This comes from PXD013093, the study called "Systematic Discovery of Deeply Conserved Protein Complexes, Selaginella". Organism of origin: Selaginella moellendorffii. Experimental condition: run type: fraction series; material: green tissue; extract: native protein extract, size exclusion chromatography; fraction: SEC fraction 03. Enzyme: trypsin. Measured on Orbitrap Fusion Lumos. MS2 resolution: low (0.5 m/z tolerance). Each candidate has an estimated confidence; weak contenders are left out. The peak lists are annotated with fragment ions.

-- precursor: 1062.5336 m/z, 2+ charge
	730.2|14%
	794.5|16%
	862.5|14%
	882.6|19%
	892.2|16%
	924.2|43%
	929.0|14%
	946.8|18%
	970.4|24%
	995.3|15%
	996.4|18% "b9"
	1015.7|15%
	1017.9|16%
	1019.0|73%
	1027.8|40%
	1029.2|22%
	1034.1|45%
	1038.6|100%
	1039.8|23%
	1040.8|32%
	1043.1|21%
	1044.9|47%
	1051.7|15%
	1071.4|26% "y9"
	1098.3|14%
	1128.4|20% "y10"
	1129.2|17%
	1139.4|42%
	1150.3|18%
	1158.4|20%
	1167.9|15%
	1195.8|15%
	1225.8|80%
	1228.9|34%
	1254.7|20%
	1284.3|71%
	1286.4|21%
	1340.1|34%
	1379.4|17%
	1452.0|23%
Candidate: TLEEAIQNPGDFLLSDFSK
Estimated confidence: 60%
Precursor neutral mass: 2123.053 Da